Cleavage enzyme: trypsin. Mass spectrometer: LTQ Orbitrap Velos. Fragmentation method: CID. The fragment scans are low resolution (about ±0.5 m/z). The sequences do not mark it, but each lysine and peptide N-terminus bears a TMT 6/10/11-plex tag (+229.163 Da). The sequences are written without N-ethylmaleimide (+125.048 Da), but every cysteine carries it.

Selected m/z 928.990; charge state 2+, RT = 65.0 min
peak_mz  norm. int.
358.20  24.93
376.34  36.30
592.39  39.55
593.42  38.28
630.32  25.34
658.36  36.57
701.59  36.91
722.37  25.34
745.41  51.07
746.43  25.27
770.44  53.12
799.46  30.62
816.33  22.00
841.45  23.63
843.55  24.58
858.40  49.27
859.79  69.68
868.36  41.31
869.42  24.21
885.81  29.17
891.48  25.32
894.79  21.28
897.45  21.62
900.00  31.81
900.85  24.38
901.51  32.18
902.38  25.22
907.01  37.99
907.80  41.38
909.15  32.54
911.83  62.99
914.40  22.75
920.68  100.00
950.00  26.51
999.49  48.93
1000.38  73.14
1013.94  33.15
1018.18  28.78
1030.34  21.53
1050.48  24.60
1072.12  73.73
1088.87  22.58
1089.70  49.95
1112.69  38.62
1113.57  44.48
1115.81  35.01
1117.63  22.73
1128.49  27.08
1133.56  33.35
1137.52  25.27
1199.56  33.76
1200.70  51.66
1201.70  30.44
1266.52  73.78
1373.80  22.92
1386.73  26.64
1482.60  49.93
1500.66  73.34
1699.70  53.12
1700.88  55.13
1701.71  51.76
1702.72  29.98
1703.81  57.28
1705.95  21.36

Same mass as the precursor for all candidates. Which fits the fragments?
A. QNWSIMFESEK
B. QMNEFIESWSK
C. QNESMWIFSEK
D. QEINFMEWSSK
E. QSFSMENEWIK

A. Match counts for b and y ions: 10 for A, 2 for B, 3 for C, 2 for D and 3 for E.

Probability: 99%
Fragment assignments:
745.41,b4
858.40,b5
999.49,y6
868.36,y5
592.39,y3
1112.69,y7
658.36,b3
376.34,y1
1199.56,y8
630.32,a3
746.43,b4 iso1
358.20,b1
869.42,y5 iso1
841.45,b5-NH3